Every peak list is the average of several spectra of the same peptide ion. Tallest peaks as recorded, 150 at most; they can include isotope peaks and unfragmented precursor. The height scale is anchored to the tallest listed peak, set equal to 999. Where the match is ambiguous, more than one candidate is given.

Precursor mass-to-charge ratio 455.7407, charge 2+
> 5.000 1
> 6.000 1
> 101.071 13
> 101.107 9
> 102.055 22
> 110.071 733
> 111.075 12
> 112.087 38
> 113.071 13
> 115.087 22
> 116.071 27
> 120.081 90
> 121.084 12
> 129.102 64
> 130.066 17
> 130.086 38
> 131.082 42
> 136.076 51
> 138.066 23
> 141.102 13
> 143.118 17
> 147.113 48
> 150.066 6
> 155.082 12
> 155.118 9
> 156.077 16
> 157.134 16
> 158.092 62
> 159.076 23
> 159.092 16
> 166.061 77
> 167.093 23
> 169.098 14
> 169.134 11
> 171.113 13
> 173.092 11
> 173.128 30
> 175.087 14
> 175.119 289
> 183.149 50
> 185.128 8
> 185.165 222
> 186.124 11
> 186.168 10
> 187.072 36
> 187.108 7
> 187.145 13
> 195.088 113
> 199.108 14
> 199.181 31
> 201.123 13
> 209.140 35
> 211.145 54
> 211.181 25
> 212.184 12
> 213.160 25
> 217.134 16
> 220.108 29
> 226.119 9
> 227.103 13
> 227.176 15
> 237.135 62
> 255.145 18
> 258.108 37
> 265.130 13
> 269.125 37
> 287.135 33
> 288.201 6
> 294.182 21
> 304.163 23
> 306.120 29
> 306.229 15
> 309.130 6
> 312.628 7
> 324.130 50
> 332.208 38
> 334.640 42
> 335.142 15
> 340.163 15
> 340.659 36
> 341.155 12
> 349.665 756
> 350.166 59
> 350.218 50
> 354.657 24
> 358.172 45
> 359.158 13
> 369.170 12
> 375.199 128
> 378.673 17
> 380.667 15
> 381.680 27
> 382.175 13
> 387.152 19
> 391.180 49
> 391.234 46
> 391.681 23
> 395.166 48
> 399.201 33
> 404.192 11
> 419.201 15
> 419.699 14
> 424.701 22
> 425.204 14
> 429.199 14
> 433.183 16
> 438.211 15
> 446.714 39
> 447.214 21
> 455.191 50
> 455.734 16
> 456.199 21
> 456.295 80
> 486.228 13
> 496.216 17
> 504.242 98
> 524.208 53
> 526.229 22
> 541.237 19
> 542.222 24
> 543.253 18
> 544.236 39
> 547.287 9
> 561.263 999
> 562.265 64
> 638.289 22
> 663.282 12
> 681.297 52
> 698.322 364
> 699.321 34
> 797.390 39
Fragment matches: 175.119 y1 +R; 304.163 y2 +E; 375.199 y3 +A; 504.242 y4 +E; 561.263 y5 +G; 698.322 y6 +H; 349.665 y6^2; 797.390 y7 +V; 399.201 y7^2; 213.160 b2 +LV; 350.218 b3 +H; 158.092 y1-NH3; 287.135 y2-NH3; 358.172 y3-NH3; 486.228 y4-H2O; 543.253 y5-H2O; 544.236 y5-NH3; 681.297 y6-NH3; 340.659 y6-H2O^2; 341.155 y6-NH3^2; 332.208 b3-H2O; 185.165 a2; 455.734 parent^2; 159.076 int GE-CO; 167.093 int HG-CO; 187.072 int GE; 195.088 int HG; 209.140 int VH-CO; 237.135 int VH; 258.108 int GEA; 306.120 int HGE-H2O; 324.130 int HGE; 387.152 int GEAE; 395.166 int HGEA; 102.055 imm. E; 110.071 imm. H; 112.087 imm. R-NH3; 111.075 imm. H isotope; 186.168 a2 isotope; 350.166 y6^2 isotope; 562.265 y5 isotope; 699.321 y6 isotope
What it could be:
#1 LVHGEAER [0.99]
Modifications: none | Molecular formula: C38H63N13O13 | Calculated mass: 909.4668 Da

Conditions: Organism: Escherichia coli. The spectra were recorded with HCD fragmentation.